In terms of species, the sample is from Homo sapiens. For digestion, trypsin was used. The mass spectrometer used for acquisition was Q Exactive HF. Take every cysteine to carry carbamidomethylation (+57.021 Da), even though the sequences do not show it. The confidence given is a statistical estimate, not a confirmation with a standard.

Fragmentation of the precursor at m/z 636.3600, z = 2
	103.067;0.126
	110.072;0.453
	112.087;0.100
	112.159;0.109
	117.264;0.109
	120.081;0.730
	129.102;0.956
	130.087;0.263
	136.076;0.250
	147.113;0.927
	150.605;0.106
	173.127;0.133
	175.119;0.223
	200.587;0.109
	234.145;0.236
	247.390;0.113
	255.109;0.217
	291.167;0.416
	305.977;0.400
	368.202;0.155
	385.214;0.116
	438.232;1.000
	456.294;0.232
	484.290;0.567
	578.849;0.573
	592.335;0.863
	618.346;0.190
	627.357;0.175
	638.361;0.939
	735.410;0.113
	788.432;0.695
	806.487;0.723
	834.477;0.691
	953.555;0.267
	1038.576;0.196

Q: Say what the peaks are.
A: 147.113 y1; 234.145 y2; 291.167 y3; 438.232 y4; 788.432 y8; 578.849 y11 2+; 385.214 b3; 484.290 b4; 638.361 b6; 735.410 b7; 834.477 b8; 1038.576 b10; 129.102 y1-H2O; 130.087 y1-NH3; 255.109 b2-NH3; 456.294 a4; 806.487 a8; 627.357 precursor-H2O 2+; 112.087 imm R-NH3; 120.081 imm F

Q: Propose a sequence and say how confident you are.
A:
1) DRLVPGPVFGSK, 99%

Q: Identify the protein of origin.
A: Vesicular integral-membrane protein VIP36 (LMAN2, Q12907), residues 140 to 151.

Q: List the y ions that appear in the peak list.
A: y1, y2, y3, y4, y8 and y11.

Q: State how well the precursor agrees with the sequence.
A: Theoretical m/z 636.3590; mass error +1.6 ppm.

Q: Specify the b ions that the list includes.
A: b3, b4, b6, b7, b8 and b10.